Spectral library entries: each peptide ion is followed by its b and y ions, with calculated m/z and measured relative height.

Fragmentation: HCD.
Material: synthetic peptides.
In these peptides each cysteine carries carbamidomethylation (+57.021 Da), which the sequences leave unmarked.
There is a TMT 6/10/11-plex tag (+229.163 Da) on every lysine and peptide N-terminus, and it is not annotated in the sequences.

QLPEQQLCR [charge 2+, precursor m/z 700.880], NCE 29
175.119/17 "y1+"
335.150/4 "y2+"
358.229/48 "b1+"
471.313/76 "b2+"
697.408/27 "b4+"
704.351/28 "y5+"
825.467/9 "b5+"
833.393/3 "y6+"
930.446/100 "y7+"
953.525/13 "b6+"
1043.530/44 "y8+"
1066.609/16 "b7+"
1226.640/9 "b8+"

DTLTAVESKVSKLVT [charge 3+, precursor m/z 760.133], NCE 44
345.197/100 "b1+"
446.245/62 "b2+"
559.329/42 "b3+"
616.921/1 "y7++"
660.377/40 "b4+"
689.476/6 "y4+"
702.411/17 "b9++"
724.958/2 "y9++"
731.414/45 "b5+"
751.945/8 "b10++"
774.492/2 "y10++"
776.508/15 "y5+"
795.461/7 "b11++"
810.011/2 "y11++"
830.482/20 "b6+"
860.535/2 "y12++"
875.576/7 "y6+"
959.525/16 "b7+"
967.601/1 "y14++"
1046.557/7 "b8+"
1448.909/3 "y9+"

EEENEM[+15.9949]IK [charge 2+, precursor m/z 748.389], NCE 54
359.213/100 "b1+"
376.276/47 "y1+"
488.255/63 "b2+"
489.360/16 "y2+"
617.298/45 "b3+"
731.341/36 "b4+"
860.383/20 "b5+"

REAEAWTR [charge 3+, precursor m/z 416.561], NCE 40
175.119/100 "y1+"
193.639/10 "b1++"
276.167/12 "y2+"
293.679/3 "b3++"
358.200/16 "b4++"
386.271/8 "b1+"
393.719/8 "b5++"
462.246/12 "y3+"
486.759/3 "b6++"
533.283/18 "y4+"
537.282/2 "b7++"
662.326/6 "y5+"
715.394/11 "b4+"
733.363/7 "y6+"
786.431/4 "b5+"
862.405/5 "y7+"

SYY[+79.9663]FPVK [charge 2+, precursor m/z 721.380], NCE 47
317.202/93 "b1+"
376.276/100 "y1+"
475.344/15 "y2+"
480.266/71 "b2+"
572.397/64 "y3+"
719.465/11 "y4+"
723.295/31 "b3+"
870.364/9 "b4+"
967.416/1 "b5+"

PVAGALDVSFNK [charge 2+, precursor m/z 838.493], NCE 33
327.223/5 "b1+"
376.276/84 "y1+"
426.291/74 "b2+"
490.319/28 "y2+"
497.328/59 "b3+"
554.350/33 "b4+"
625.387/54 "b5+"
637.387/25 "y3+"
724.419/58 "y4+"
738.471/29 "b6+"
823.488/99 "y5+"
853.498/100 "b7+"
938.514/32 "y6+"
952.567/34 "b8+"
1039.599/22 "b9+"
1051.599/27 "y7+"
1122.636/9 "y8+"
1179.657/47 "y9+"
1186.667/5 "b10+"
1250.694/50 "y10+"
1300.710/8 "b11+"
1349.763/13 "y11+"

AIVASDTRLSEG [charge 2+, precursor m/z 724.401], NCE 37
292.114/2 "y3+"
301.207/30 "b1+"
405.198/1 "y4+"
414.291/27 "b2+"
513.360/20 "b3+"
522.306/7 "b8++"
561.299/2 "y5+"
584.397/16 "b4+"
622.364/1 "b10++"
662.347/100 "y6+"
671.429/8 "b5+"
686.885/5 "b11++"
777.374/2 "y7+"
786.456/50 "b6+"
864.406/5 "y8+"
887.504/5 "b7+"
935.443/12 "y9+"
1034.511/16 "y10+"
1147.595/13 "y11+"

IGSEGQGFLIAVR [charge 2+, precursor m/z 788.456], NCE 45
175.119/100 "y1+"
274.187/12 "y2+"
343.254/32 "b1+"
345.224/16 "y3+"
400.276/22 "b2+"
458.309/11 "y4+"
487.308/22 "b3+"
571.393/6 "y5+"
616.350/35 "b4+"
673.372/22 "b5+"
718.461/3 "y6+"
775.482/7 "y7+"
801.430/26 "b6+"
858.452/68 "b7+"
903.541/2 "y8+"
960.562/15 "y9+"
1005.520/29 "b8+"
1089.605/2 "y10+"
1118.604/7 "b9+"
1176.637/2 "y11+"
1233.659/8 "y12+"
1401.794/3 "b12+"

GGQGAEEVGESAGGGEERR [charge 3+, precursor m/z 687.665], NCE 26
166.114/48 "y2++"
175.119/30 "y1+"
230.635/29 "y3++"
287.192/5 "b1+"
295.156/1 "y4++"
323.667/3 "y5++"
331.220/12 "y2+"
344.213/4 "b2+"
352.178/5 "y6++"
380.688/9 "y7++"
416.207/9 "y8++"
459.723/50 "y9++"
472.272/12 "b3+"
524.244/6 "y10++"
529.293/22 "b4+"
552.755/13 "y11++"
600.330/39 "b5+"
602.289/42 "y12++"
646.327/2 "y5+"
666.811/19 "y13++"
703.348/4 "y6+"
729.373/56 "b6+"
731.332/4 "y14++"
760.370/14 "y7+"
766.850/3 "y15++"
795.361/9 "y16++"
831.407/10 "y8+"
858.415/100 "b7+"
887.901/7 "y18++"
918.439/12 "y9+"
943.938/26 "b18++"
957.484/23 "b8+"
1014.505/17 "b9+"
1047.481/4 "y10+"
1104.503/14 "y11+"
1143.548/20 "b10+"
1203.571/3 "y12+"
1230.580/4 "b11+"
1301.617/3 "b12+"
1332.614/1 "y13+"
1358.639/2 "b13+"
1415.660/1 "b14+"
1472.682/1 "b15+"
1601.724/5 "b16+"
1730.767/8 "b17+"

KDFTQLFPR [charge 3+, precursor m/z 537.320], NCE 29
175.119/10 "y1+"
272.172/6 "y2+"
294.218/7 "b1++"
351.731/100 "b2++"
419.240/2 "y3+"
425.265/13 "b3++"
475.789/8 "b4++"
532.324/8 "y4+"
539.818/37 "b5++"
596.361/51 "b6++"
660.383/6 "y5+"
669.895/58 "b7++"
718.421/6 "b8++"
761.430/7 "y6+"
908.499/35 "y7+"

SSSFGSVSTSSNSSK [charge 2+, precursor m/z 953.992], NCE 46
317.202/73 "b1+"
376.276/59 "y1+"
404.234/75 "b2+"
491.266/100 "b3+"
550.340/34 "y3+"
638.335/47 "b4+"
664.383/13 "y4+"
695.356/86 "b5+"
751.415/19 "y5+"
782.388/89 "b6+"
838.447/16 "y6+"
881.457/22 "b7+"
939.494/11 "y7+"
968.489/17 "b8+"
1026.526/11 "y8+"